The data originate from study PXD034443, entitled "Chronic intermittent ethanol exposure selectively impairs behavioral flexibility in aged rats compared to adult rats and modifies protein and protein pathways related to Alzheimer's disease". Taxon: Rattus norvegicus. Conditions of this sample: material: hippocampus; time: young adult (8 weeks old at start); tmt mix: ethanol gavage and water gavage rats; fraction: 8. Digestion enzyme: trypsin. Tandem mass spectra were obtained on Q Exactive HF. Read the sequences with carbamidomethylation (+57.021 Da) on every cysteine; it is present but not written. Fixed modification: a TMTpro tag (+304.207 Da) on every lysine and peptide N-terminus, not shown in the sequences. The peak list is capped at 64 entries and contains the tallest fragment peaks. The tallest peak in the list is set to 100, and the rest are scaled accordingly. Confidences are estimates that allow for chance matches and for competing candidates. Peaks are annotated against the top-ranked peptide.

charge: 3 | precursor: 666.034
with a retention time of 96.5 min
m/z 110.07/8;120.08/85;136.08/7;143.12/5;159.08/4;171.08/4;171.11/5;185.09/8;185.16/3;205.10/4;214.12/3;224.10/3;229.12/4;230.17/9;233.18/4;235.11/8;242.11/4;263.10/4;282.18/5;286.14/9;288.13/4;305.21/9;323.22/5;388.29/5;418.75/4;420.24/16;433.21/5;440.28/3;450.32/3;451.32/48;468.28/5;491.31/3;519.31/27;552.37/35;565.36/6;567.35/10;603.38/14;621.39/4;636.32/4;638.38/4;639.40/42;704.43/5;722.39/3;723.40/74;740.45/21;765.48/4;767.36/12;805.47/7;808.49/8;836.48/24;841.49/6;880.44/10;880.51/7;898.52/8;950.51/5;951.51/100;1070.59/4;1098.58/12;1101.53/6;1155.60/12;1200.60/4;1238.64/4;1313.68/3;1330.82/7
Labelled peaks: 120.08 is imm. F, 143.12 is internal GL-CO, 159.08 is internal GT, 171.11 is internal GL, 205.10 is internal FG, 229.12 is internal LD, 235.11 is internal DF-CO, 263.10 is internal DF, 286.14 is internal GLD, 305.21 is tag ion, 420.24 is b1, 433.21 is internal FGLD, 451.32 is y1, 491.31 is a2, 519.31 is b2, 552.37 is y2, 621.39 is y3-H2O, 638.38 is a3, 639.40 is y3, 723.40 is b4, 740.45 is y4, 808.49 is a5, 836.48 is b5, 841.49 is y5, 880.51 is y6-H2O, 898.52 is y6, 951.51 is b6, 1070.59 is a7, 1098.58 is b7, 1155.60 is b8, 1238.64 is b9-H2O, 1313.68 is y10-NH3
Assignment: DVFGLDFGTTSTK [confident]
Chemical formula: C78[13C]14H144N16[15N]4O28
Monoisotopic mass: 1995.0810 Da
Matched intensity: 77%
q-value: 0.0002
Residues whose order the peaks leave open: F3-G4